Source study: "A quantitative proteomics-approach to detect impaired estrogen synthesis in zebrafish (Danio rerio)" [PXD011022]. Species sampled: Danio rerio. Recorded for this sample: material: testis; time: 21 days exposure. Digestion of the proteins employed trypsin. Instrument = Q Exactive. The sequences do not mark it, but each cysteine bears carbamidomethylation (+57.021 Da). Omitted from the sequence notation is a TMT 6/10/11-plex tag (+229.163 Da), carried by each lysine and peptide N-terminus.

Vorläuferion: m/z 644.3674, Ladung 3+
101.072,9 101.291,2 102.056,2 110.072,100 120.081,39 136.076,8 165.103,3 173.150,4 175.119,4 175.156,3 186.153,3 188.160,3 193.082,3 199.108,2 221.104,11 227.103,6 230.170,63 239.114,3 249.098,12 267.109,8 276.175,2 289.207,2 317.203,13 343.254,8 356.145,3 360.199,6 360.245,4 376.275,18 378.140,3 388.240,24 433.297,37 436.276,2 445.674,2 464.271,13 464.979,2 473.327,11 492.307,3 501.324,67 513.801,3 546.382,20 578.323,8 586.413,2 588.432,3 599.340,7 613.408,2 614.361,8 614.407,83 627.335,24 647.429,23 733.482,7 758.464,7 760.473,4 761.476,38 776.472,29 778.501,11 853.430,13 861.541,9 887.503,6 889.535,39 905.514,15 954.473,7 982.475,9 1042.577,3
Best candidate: SALLFQHEETLGK
Confidence: confident
Modifications: only the fixed ones; Elemental formula: C82[13C]8H145N19[15N]2O25; Monoisotopic mass: 1930.0930 Da; Precursor error: -6.5 ppm; Share of listed intensity explained: 79%; Bonds covered: 12 of 12; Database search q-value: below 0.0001; Precursor neutral mass: 1930.080 Da; Residues the ladder does not order: none
Labelled peaks: H immonium at 110.072 | b4 at 614.407 | b3 at 501.324 | whole tag at 230.170 | F immonium at 120.081 | b6 at 889.535 | b5 at 761.476 | y2 at 433.297 | y5 at 776.472 | b2 at 388.240 | y4 at 647.429 | y3 at 546.382 | y1 at 376.275 | y6 at 905.514 | b1 at 317.203 | int. HE-H2O at 249.098 | a3 at 473.327 | Q immonium at 101.072 | a6 at 861.541 | int. HE at 267.109 | b8 2+ at 578.323 | a5 at 733.482 | y5-H2O at 758.464 | y6-H2O at 887.503 | a2 at 360.245 | b7 2+ at 513.801 | int. HE-CO at 239.114 | y7 at 1042.577 | a4 at 586.413 | a1 at 289.207 | E immonium at 102.056